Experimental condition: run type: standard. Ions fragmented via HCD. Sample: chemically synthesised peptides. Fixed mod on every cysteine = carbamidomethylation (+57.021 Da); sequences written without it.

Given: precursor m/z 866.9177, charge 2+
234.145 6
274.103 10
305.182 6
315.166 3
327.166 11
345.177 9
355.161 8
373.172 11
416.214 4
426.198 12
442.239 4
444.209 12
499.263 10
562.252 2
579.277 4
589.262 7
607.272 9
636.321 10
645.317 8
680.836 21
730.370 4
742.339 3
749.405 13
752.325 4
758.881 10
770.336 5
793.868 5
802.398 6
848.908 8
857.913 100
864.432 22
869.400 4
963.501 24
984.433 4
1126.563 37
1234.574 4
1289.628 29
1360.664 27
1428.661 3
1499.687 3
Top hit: ESGVAYYVDLHGHASK 99%
Elemental formula: C77H113N21O25; Precursor error: -0.5 ppm; Matched intensity: 96%; Bonds covered: 15 of 15; Order not fixed by the main ion series: none
Assignments: y2 234.145; y3 305.182; y4 442.239; y5 499.263; y6 636.321; y7 749.405; y8 864.432; y9 963.501; y10 1126.563; y11 1289.628; y11++ 645.317; y12 1360.664; y12++ 680.836; y13++ 730.370; y14++ 758.881; y15++ 802.398; b3 274.103; b4 373.172; b5 444.209; b6 607.272; b7 770.336; b8 869.400; b9 984.433; b11 1234.574; b13 1428.661; b14 1499.687; b15++ 793.868; b4-H2O 355.161; b5-H2O 426.198; b6-H2O 589.262; b7-H2O 752.325; a4 345.177; a5 416.214; a6 579.277; a7 742.339; parent-H2O++ 857.913; int. SGVA 315.166